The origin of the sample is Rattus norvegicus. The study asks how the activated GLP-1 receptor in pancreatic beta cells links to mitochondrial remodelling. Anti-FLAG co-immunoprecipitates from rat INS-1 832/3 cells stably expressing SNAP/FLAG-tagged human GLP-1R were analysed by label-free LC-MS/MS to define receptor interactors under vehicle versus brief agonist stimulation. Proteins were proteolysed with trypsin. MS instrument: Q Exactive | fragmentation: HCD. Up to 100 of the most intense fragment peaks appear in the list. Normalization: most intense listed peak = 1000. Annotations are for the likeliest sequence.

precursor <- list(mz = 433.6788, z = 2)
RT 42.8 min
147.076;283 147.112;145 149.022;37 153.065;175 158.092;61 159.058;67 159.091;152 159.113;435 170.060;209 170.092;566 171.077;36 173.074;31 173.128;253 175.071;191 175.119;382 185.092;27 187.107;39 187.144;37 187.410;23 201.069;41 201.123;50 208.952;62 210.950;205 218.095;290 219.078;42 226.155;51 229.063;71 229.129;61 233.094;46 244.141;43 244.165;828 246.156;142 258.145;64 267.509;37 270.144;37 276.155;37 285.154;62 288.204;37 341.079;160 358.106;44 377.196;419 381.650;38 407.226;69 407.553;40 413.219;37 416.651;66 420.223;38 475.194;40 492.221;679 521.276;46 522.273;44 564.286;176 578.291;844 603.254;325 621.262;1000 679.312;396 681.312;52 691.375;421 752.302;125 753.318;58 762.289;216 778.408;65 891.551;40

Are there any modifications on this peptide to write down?
None.

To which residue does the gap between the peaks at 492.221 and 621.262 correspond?
The residue mass of glutamate (E) is 129.043, which matches the gap of 129.041.

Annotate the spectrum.
y1 (175.119) | y2 (246.156) | y3 (377.196) | y4 (492.221) | y5 (621.262) | y6 (752.302) | y1-NH3 (158.092) | y2-NH3 (229.129) | y4-NH3 (475.194) | y5-H2O (603.254) | b2-NH3 (229.063) | b3-NH3 (358.106) | a2 (218.095)

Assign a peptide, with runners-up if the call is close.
{"NMEDMAR": "99%"}

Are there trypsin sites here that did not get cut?
It has none.

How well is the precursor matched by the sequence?
Theoretical m/z = 433.6784, thus error = +1.0 ppm.